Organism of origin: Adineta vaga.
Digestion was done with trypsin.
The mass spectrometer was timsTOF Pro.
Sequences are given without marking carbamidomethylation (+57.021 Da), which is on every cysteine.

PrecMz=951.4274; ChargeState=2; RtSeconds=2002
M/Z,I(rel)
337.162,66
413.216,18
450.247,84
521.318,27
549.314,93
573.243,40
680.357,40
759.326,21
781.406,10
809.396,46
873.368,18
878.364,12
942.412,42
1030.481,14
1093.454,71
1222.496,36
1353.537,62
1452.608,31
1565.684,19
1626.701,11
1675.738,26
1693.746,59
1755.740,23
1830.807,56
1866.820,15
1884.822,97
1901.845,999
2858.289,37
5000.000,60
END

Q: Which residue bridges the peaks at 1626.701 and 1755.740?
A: Gap: 129.039 | Match: glutamate (E) | Residue mass: 129.043

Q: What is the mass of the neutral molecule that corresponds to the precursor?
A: It comes to 1900.840 Da, via (m/z − 1.00728) × 2.

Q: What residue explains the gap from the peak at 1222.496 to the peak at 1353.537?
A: The gap comes to 131.041. The residue that fits is methionine (M), residue mass 131.040.

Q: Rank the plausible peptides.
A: AHQLVMEGYNWCHEK - very strong, 99%

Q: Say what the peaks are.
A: 413.22 is y3; 573.24 is y4; 759.33 is y5; 873.37 is y6; 1093.45 is y8; 1222.50 is y9; 1353.54 is y10; 1452.61 is y11; 1565.68 is y12; 1693.75 is y13; 1830.81 is y14; 337.16 is b3; 450.25 is b4; 549.31 is b5; 680.36 is b6; 809.40 is b7; 1626.70 is b13; 1755.74 is b14; 878.36 is b14^2+; 1675.74 is y13-H2O; 521.32 is a5; 781.41 is a7; 942.41 is precursor-H2O^2+; 1901.85 is precursor

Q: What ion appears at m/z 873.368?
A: mz=873.368; ion=y6; description=the last 6 residues (NWCHEK), charge 1+